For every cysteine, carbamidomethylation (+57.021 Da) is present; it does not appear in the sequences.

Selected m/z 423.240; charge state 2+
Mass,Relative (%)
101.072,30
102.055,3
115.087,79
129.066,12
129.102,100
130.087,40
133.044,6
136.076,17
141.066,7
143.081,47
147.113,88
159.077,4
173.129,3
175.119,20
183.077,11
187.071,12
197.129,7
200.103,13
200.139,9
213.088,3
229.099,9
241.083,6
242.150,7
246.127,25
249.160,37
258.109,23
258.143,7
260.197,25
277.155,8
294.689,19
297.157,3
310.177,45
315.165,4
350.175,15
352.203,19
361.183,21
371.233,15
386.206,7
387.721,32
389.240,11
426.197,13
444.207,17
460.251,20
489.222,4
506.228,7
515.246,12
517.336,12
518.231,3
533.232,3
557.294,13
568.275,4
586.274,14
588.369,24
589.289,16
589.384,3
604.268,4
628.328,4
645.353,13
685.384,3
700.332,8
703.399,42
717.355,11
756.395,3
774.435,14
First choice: AADAKELK 0.99
Modifications: none
Chemical formula: C36H64N10O13
Calculated monoisotopic mass: 844.4654 Da
Matched intensity: 59%
Cleavages seen: 7 of 7
From protein: Collagen alpha-1(XII) chain (COL12A1, Q99715)
Protein positions: 278-285
Protein's organism: Homo sapiens
Precursor neutral mass: 844.465 Da
Stretches of unproven order: none
Assignments:
147.113 → y1
260.197 → y2
389.240 → y3
517.336 → y4
588.369 → y5
294.689 → y5++
703.399 → y6
352.203 → y6++
774.435 → y7
387.721 → y7++
143.081 → b2
258.109 → b3
129.102 → y1-H2O
130.087 → y1-NH3
371.233 → y3-H2O
685.384 → y6-H2O
568.275 → b6-H2O
115.087 → a2
159.077 → int. AD-CO
187.071 → int. AD
200.139 → int. AK
258.143 → int. KE
315.165 → int. DAK
386.206 → int. ADAK
444.207 → int. DAKE
102.055 → immonium E

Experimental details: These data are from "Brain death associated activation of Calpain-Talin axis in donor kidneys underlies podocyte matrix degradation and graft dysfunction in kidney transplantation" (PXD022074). The analysed material came from Homo sapiens. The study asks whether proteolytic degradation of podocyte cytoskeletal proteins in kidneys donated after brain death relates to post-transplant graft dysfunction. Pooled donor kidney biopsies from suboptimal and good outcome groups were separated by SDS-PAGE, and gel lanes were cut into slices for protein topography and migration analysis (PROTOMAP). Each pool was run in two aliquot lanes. The sample: run type: fraction series; material: kidney cortex biopsy, pooled; fraction: gel slice 02. The proteins were cleaved with trypsin. Data were collected on Q Exactive HF.